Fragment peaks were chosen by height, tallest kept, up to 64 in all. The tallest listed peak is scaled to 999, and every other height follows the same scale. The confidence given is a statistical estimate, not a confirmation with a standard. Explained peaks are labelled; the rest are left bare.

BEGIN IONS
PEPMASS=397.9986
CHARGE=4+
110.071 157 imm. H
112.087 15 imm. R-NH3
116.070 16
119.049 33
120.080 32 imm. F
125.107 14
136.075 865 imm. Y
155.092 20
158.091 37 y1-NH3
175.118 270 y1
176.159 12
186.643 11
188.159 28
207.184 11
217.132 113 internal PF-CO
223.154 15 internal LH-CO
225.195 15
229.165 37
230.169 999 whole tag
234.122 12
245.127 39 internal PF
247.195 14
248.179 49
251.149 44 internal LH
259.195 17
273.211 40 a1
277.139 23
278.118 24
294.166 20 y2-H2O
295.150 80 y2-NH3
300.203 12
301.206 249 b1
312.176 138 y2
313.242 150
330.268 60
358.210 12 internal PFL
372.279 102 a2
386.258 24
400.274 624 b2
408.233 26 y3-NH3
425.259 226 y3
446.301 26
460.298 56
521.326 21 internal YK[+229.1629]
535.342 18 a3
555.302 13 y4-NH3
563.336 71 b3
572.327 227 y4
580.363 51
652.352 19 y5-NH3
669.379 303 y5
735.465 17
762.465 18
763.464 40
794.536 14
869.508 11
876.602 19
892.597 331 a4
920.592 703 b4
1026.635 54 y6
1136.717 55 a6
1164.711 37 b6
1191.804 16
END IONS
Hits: {"[+229.1629]-AVYK[+229.1629]PFLHR": "very high"}
Monoisotopic mass: 1587.9655 Da
Mass error: -0.1 ppm
Share of listed intensity explained: 88%
Backbone bonds with an ion: 8 of 8
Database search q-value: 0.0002
Measured neutral mass: 1587.965 Da
Residues whose order the peaks leave open: none

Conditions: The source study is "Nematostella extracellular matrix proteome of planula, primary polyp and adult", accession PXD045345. The sample is from Nematostella vectensis. Recorded for this sample: material: decellularized mesoglea (extracellular matrix). The peptides come from proteins digested with trypsin. Data were collected on Q Exactive.